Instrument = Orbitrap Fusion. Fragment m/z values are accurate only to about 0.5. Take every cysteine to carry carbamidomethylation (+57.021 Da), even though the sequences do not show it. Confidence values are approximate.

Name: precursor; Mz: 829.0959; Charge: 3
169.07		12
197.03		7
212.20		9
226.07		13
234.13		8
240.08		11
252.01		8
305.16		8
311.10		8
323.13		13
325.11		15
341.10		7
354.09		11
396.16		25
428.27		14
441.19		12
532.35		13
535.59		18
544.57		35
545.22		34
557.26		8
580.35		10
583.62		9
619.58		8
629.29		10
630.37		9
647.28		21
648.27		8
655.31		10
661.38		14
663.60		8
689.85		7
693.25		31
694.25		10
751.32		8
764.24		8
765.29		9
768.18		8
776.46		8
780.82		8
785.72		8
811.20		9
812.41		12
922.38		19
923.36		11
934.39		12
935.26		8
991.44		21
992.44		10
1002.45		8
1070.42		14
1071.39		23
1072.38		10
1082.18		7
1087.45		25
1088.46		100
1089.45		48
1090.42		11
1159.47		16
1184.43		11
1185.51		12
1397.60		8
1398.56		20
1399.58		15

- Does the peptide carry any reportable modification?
  Yes, report a heavy SILAC label on K2, a heavy SILAC label on K21 and a heavy SILAC label on K25.

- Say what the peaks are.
  212.20 is y2 +GK(+8.01); 396.16 is y4 +PS; 532.35 is y5 +K(+8.01); 661.38 is y6 +E; 934.39 is y9 +GTD; 991.44 is y10 +G; 1088.46 is y11 +P; 545.22 is y11++; 1159.47 is y12 +A; 580.35 is y12++; 1398.56 is y15 +PAA; 1082.18 is y22++; 1185.51 is y24++ +K(+8.01)A; 252.01 is b2 +DK(+8.01); 323.13 is b3 +A; 647.28 is b6 +PVQ; 1087.45 is b10; 1184.43 is b11 +P; 1397.60 is b14 +AAA; 234.13 is b2-H2O; 305.16 is b3-H2O; 629.29 is b6-H2O; 655.31 is b13-NH3++ or b13-H2O++; 776.46 is b16++ or y7; 1070.42 is b10-NH3 or y11-H2O; 648.27 is b6 iso1; 935.26 is y9 iso1; 992.44 is y10 iso1; 1089.45 is y11 iso1; 1399.58 is y15 iso1

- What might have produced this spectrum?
  DK(+8.01)APVQPQQSPAAAPGGTDEK(+8.01)PSGK(+8.01), 99%